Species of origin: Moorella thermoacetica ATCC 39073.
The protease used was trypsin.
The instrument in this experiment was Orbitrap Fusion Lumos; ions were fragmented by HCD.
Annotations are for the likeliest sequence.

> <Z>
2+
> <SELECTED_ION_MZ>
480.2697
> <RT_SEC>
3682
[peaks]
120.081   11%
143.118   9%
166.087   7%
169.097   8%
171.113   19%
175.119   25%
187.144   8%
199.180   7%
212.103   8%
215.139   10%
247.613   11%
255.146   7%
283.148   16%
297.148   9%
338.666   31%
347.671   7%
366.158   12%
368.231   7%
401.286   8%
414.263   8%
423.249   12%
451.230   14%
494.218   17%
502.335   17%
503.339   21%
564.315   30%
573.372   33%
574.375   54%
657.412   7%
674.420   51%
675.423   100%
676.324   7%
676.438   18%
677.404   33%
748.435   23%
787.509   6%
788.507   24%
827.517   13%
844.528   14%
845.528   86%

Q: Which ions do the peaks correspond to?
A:
677.404	y5
564.315	y4
175.119	y1
748.435	y6
451.230	y3
423.249	y7²⁺
120.081	F immonium
212.103	b3

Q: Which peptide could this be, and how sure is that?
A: GGPALLFER (99%)
Probably co-isolated: LGLTATLIR, 2+, precursor 479.31. Ions: b2 171.113, y3 401.286, y4 502.335, y5 573.372, y6 674.420, y7 787.509, y8 844.528